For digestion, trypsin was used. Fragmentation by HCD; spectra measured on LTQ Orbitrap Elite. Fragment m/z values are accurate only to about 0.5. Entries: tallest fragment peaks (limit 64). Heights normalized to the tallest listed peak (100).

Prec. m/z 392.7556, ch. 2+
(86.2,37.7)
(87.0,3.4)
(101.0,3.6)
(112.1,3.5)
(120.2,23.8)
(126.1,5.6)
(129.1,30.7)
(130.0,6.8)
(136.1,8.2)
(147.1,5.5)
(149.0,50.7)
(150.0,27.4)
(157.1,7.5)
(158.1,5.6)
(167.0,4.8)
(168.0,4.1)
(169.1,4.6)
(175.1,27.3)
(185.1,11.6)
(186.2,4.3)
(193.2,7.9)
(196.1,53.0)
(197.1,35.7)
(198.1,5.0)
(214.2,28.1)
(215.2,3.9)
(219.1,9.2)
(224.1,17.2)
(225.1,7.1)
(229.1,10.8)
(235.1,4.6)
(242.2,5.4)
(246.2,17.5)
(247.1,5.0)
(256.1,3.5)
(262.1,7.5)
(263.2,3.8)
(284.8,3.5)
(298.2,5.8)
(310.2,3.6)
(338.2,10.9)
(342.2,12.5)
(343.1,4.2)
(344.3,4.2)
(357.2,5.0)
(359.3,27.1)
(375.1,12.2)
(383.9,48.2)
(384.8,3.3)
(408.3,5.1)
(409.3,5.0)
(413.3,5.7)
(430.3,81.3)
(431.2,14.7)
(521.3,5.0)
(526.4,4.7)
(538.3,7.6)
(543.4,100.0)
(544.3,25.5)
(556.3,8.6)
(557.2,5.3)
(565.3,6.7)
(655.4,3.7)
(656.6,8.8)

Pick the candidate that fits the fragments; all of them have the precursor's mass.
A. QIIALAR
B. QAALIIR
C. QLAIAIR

A
Matched b and y ions per candidate: 8 for A, 3 for B and 5 for C.

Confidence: 0.95
Fragment annotation: 86.2: L/I immonium, 175.1: y1, 214.2: a2, 224.1: b2-18, 229.1: y2-17, 242.2: b2, 246.2: y2, 338.2: b3-17, 342.2: y3-17, 359.3: y3, 383.9: p-18^2, 408.3: b4-18, 413.3: y4-17, 430.3: y4, 431.2: y4 iso1, 521.3: b5-18, 526.4: y5-17, 543.4: y5, 544.3: y5 iso1